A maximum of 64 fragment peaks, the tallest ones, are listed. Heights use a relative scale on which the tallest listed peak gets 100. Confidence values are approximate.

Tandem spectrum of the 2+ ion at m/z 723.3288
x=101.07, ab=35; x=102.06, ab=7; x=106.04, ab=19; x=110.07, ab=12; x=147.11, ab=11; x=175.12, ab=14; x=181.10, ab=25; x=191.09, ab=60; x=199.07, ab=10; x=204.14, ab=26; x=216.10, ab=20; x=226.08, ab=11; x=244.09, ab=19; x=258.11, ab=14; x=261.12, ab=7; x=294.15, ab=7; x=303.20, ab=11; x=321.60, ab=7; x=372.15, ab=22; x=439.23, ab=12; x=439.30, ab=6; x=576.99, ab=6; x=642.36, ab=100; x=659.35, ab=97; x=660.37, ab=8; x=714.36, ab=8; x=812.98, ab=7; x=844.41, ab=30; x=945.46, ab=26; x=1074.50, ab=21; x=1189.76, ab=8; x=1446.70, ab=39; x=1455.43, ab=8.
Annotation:
642.36 → y(6)
101.07 → imm. Q
844.41 → y(8)
204.14 → y(2)
945.46 → y(9)
372.15 → b(3)
1074.50 → y(10)
216.10 → a(2)
244.09 → b(2)
258.11 → int(EQ)
439.23 → int(PNQV)
226.08 → b(2)-H2O
303.20 → y(3)
147.11 → y(1)
102.06 → imm. E
Top candidate: NEQETSDPNQVGK, 0.99
Modified residues: none
Chemical formula: C57H92N18O26
Precursor error: +0.0 ppm
Cleavages seen: 8 of 12
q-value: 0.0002
Organism: Streptomyces rimosus
Measured neutral mass: 1444.643 Da

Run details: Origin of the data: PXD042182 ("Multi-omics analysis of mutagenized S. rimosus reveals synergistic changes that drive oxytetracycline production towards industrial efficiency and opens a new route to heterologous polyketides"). Sample organism: Streptomyces rimosus subsp. rimosus. The sample: material: cells. Enzymatic digestion was performed using trypsin. Data acquired on Q Exactive HF. The peak lists were processed by MaxQuant, which moves fragments of known charge to their 1+ m/z.